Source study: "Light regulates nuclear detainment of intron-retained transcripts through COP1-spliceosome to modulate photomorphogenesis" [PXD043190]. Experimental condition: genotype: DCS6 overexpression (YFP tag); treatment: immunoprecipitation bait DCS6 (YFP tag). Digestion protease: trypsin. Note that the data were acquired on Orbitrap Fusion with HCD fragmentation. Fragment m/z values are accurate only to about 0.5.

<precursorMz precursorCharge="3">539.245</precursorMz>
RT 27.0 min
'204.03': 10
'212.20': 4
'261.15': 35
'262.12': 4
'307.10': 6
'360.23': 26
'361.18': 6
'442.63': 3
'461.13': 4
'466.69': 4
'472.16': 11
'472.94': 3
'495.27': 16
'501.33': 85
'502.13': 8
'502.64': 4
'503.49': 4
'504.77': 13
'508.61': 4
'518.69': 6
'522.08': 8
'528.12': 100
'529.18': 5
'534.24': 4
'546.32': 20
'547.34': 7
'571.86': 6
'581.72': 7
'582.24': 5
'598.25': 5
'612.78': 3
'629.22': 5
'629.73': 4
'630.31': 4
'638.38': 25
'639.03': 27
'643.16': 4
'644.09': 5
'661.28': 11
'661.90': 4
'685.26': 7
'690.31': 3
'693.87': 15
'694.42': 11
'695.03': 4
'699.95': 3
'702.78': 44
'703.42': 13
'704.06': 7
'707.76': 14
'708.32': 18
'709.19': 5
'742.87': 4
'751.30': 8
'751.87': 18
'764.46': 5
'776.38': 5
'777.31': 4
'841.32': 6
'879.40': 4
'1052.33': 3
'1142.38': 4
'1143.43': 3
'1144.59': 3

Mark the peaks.
204.03: y2; 261.15: y3; 360.23: y4; 546.32: y6; 661.28: y7; 776.38: y8; 581.72: y11^2+; 638.38: y12^2+; 702.78: y13^2+; 751.30: y14^2+; 501.33: y14^3+; 212.20: b2; 472.16: y5-NH3; 693.87: y13-H2O^2+; 708.32: b6-NH3; 361.18: y4 isotope; 547.34: y6 isotope; 709.19: b6-NH3 isotope

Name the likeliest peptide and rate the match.
  NPELRDDDDGEVGGK: 99%

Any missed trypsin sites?
1 missed: after R5.

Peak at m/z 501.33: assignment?
The peak at m/z 501.33 belongs to y14^3+, i.e. the last 14 residues (PELRDDDDGEVGGK), charge 3+.

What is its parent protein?
Nuclear pore complex protein NUP85 (NUP85, Q8RXH2), residues 56 to 70 (other genes whose proteins hold it: 1).